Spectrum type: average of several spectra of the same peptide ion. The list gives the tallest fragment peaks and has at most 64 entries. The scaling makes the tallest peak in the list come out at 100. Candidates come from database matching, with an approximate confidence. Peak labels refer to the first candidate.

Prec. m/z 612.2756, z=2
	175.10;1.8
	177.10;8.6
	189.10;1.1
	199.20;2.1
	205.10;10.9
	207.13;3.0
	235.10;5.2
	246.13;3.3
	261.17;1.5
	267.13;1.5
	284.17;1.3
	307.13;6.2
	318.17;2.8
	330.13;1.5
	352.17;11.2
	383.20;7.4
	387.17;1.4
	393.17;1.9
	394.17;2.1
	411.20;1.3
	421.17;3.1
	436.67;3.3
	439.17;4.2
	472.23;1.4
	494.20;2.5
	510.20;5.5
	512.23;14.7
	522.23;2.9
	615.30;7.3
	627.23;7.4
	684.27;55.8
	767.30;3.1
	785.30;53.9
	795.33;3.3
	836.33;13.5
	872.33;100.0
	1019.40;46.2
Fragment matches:
y1	175.10
y2	246.13
y3	383.20
y4	512.23
y5	627.23
y6	684.27
y7	785.30
y8	872.33
y8^2	436.67
y9	1019.40
y9^2	510.20
b2	205.10
b3	352.17
b4	439.17
y4-18	494.20
y7-18	767.30
b4-18	421.17
b5-18	522.23
a2	177.10
Proposed sequence: GFFSTGDEHAR
Confidence: 99%
Alternative assignments: none found
Formula: C53H74N16O18
Monoisotopic mass: 1222.5367 Da
Order not fixed by the main ion series: G1-F2

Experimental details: Taxonomy: Rattus norvegicus. Fragmentation | CID. Expect fragment mass errors of up to 0.5 m/z.